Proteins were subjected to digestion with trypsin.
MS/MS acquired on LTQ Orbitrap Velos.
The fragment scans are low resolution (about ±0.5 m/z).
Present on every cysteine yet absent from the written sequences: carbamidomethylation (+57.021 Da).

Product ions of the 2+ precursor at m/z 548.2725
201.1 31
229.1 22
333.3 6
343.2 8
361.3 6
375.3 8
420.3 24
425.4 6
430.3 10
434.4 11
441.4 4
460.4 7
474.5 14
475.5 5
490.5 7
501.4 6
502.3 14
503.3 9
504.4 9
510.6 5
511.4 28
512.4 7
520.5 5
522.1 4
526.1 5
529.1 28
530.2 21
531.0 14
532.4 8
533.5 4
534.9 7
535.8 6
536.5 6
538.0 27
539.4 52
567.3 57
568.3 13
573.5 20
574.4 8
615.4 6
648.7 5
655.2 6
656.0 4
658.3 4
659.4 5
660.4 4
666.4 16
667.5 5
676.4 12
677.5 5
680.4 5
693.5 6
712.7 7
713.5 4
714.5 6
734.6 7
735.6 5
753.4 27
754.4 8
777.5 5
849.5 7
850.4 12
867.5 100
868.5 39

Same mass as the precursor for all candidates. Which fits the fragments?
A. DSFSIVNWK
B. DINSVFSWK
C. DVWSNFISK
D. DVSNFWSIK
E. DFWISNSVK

Option B. The number of matched b and y ions is 3 for A, 13 for B, 2 for C, 4 for D and 3 for E.

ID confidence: firm, 99%
What each peak is:
201.1 → a2
229.1 → b2
333.3 → y2
343.2 → b3
420.3 → y3
430.3 → b4
434.4 → y7^2+
511.4 → b5-H2O
512.4 → b5-H2O 13C
539.4 → prec-H2O^2+
567.3 → y4
568.3 → y4 13C
658.3 → b6-H2O
659.4 → b6-NH3
666.4 → y5
667.5 → y5 13C
676.4 → b6
677.5 → b6 13C
753.4 → y6
754.4 → y6 13C
849.5 → y7-H2O
850.4 → y7-NH3
867.5 → y7
868.5 → y7 13C